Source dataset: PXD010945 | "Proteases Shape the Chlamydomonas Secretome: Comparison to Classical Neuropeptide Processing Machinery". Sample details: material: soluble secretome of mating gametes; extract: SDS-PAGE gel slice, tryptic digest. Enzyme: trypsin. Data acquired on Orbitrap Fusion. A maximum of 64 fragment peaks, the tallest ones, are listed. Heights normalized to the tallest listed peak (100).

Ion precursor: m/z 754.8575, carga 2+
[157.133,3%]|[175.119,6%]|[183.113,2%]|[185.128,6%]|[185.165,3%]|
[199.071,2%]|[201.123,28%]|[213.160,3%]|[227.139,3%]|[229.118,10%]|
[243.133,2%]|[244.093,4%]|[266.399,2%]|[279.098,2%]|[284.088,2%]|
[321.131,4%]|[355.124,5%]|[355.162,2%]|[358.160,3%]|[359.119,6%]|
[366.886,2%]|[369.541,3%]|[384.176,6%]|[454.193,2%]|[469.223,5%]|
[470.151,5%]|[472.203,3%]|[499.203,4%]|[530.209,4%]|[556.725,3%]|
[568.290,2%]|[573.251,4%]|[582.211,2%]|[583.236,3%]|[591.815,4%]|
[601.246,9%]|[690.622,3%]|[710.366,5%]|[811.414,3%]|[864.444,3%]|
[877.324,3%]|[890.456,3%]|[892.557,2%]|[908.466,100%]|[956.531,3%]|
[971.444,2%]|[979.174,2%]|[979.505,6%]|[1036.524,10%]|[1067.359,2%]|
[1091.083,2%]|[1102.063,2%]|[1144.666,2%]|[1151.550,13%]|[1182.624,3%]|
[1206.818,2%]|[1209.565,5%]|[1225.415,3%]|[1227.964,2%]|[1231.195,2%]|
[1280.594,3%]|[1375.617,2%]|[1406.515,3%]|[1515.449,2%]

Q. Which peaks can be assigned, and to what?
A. 908.47: y8+ | 201.12: a2+ | 1151.55: y11+ | 1036.52: y10+ | 229.12: b2+ | 601.25: b6+ | 175.12: y1+ | 979.51: y9+ | 469.22: y3+ | 710.37: y6+ | 244.09: internal DGA | 530.21: b5+ | 573.25: a6+ | 583.24: b6-H2O+ | 1280.59: y12+ | 358.16: b3+ | 811.41: y7+ | 890.46: y8-H2O+ | 243.13: internal LE | 568.29: y4+

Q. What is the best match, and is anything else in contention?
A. DLEDGAPTAAVMYR (almost certain, 99%)

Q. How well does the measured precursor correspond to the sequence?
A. The theoretical value, m/z 754.8561, yields a relative error of +1.8 ppm.

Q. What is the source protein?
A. shikimate kinase (CHLRE_10g436350v5, A0A2K3DA77), residues 268 to 281.

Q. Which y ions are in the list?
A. y1, y3, y4, y6, y7, y8, y9, y10, y11 and y12.